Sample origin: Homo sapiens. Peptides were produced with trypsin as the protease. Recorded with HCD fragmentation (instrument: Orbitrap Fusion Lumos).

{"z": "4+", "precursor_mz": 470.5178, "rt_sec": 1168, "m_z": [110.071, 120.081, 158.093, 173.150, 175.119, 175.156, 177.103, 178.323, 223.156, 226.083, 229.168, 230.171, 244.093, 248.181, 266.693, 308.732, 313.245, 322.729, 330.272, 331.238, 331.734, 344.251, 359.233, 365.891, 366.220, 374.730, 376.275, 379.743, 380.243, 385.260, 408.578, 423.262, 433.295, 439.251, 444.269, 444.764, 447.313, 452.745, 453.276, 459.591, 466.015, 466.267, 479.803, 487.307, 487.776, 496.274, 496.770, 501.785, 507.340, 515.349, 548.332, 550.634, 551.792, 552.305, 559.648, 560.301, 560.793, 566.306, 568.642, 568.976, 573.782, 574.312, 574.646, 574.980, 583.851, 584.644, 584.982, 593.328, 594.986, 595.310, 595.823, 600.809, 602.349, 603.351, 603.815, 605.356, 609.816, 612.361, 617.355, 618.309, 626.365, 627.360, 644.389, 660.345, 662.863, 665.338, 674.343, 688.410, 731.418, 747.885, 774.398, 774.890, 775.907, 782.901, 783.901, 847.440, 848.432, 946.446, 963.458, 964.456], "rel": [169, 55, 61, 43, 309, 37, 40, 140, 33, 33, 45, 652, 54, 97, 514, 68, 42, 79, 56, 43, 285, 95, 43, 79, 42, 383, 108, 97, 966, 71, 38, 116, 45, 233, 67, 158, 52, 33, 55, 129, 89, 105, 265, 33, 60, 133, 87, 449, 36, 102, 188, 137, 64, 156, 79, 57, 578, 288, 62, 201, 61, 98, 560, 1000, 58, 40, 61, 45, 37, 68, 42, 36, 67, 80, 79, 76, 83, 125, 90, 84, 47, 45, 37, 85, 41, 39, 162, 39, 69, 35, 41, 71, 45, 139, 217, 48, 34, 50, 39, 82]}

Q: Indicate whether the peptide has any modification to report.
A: Yep: a TMT 6/10/11-plex tag on the N-terminus, a TMT 6/10/11-plex tag on K2, deamidation on N3 and a TMT 6/10/11-plex tag on K9.

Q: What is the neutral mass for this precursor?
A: 1878.042 Da, found by subtracting 1.00728 from the m/z and multiplying the difference by 4.

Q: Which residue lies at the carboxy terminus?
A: It is arginine (R).

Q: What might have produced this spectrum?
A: (+229.16)-GK(+229.16)N(+0.98)ENESEK(+229.16)R
Probability: 0.98

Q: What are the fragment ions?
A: 175.119 (y1), 266.693 (y2 2+), 374.730 (y4 2+), 439.251 (y5 2+), 496.274 (y6 2+), 560.793 (y7 2+), 618.309 (y8 2+), 322.729 (b2 2+), 380.243 (b3 2+), 444.764 (b4 2+), 501.785 (b5 2+), 566.306 (b6 2+), 674.343 (b8 2+), 158.093 (y1-NH3), 515.349 (y2-NH3), 644.389 (y3-NH3), 366.220 (y4-NH3 2+), 551.792 (y7-H2O 2+), 665.338 (b8-H2O 2+), 466.015 (parent-H2O 4+), 226.083 (EN-H2O internal), 244.093 (EN internal), 487.307 (EK(+229.16) internal), 230.171 (tag ion), 466.267 (parent-H2O 4+ 13C)

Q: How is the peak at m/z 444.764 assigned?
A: The peak at m/z 444.764 is the ion b4 2+, which here means the first 4 residues (GKNE), charge 2+.

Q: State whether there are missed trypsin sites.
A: No cut occurred after K2 and K9, so the count is 2.

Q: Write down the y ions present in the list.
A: y1, y2, y4, y5, y6, y7 and y8.

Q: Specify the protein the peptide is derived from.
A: Eukaryotic translation initiation factor 1A, Y-chromosomal (EIF1AY, O14602), residues 15 to 24 (not unique: other genes encoding it, 1).